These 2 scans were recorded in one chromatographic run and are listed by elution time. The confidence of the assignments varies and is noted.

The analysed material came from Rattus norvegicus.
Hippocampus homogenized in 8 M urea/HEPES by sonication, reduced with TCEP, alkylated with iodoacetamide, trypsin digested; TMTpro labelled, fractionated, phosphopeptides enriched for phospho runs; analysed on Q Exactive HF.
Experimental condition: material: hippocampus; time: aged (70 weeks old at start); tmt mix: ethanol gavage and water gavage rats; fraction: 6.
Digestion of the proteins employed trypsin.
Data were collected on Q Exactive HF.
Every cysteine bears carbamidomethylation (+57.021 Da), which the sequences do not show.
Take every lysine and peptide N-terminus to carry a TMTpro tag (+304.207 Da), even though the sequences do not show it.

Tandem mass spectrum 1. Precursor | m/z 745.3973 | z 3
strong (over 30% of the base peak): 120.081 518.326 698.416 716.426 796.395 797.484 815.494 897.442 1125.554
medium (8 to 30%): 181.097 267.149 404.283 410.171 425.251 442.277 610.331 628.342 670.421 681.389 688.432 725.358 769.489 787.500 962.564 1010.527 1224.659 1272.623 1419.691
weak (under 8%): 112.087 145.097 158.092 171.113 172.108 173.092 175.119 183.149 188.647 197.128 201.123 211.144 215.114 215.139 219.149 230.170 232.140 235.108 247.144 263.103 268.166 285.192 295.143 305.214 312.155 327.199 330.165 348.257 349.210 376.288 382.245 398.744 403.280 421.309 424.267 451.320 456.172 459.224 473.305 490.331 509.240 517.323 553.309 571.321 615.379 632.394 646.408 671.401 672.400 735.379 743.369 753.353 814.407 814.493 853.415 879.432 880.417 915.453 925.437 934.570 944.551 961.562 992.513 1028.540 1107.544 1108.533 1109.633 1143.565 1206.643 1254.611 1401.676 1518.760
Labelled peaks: no assignments
Hits: no reliable match

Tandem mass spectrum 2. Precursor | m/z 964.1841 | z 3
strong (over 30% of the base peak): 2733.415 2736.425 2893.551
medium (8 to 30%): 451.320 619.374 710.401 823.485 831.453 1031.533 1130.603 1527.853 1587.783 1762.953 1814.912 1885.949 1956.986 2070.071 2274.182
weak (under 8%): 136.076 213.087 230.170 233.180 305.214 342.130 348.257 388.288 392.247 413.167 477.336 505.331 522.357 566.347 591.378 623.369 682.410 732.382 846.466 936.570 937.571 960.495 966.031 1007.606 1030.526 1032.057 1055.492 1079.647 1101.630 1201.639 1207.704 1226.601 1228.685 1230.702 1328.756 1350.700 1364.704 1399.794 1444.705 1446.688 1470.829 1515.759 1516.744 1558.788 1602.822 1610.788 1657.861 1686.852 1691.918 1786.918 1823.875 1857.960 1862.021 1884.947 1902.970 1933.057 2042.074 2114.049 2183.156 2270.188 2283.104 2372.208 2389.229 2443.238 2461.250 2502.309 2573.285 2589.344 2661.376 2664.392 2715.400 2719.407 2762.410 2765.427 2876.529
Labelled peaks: no assignments
Hits: no confident match